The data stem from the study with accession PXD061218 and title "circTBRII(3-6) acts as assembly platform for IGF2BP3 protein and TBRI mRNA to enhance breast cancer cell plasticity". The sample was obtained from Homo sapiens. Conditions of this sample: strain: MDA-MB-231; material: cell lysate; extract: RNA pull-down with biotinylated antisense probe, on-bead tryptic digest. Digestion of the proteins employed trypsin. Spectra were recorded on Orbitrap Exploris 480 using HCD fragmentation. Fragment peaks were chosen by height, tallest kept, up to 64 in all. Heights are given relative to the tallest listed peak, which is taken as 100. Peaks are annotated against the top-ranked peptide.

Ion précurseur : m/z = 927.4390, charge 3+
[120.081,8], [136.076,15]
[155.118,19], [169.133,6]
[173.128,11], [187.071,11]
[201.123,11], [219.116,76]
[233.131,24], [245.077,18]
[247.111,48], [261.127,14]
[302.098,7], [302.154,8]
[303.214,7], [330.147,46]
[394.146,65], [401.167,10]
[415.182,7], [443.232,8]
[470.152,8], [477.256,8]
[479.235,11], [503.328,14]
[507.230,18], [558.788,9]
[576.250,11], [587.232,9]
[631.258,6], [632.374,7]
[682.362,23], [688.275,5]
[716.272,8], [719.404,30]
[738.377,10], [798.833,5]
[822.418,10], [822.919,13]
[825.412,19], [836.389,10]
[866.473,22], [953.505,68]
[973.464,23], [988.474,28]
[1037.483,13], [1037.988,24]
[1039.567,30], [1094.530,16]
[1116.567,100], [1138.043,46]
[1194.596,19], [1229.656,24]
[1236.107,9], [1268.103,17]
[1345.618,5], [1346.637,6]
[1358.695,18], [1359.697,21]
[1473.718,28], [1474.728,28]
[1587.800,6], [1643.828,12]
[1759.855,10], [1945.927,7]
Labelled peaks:
303.214 y2 +RK
503.328 y4 +SL
632.374 y5 +E
719.404 y6 +S
866.473 y7 +F
953.505 y8 +S
477.256 y8^2
1116.567 y9 +Y
558.788 y9^2
1229.656 y10 +I
1358.695 y11 +E
1473.718 y12 +D
1643.828 y14 +GL
822.418 y14^2
1037.483 y18^2
247.111 b2 +M(+15.99)V
394.146 b3 +M(+15.99)
507.230 b4 +I
836.389 b7 +SLE
330.147 b3-CH4SO
443.232 b4-CH4SO
576.250 b5-H2O
219.116 a2
479.235 a4
173.128 internal-IS-CO
187.071 internal-EG
201.123 internal-IS
233.131 internal-M(+15.99)I-CO
245.077 internal-ED
261.127 internal-M(+15.99)I
302.098 internal-GED
401.167 internal-DGLD
415.182 internal-EDGL
120.081 imm F
136.076 imm Y
822.919 y14^2 M+1
1037.988 y18^2 M+1
1359.697 y11 M+1
1474.728 y12 M+1
Sequences that fit:
1. M(+15.99)VM(+15.99)ISLEGEDGLDEIYSFSESLRK (99%)
Theoretical neutral mass: 2779.2932 Da
Bond coverage: 16 of 23
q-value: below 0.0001
From protein: X-ray repair cross-complementing protein 5 (XRCC5, P13010)
Residues: 210-233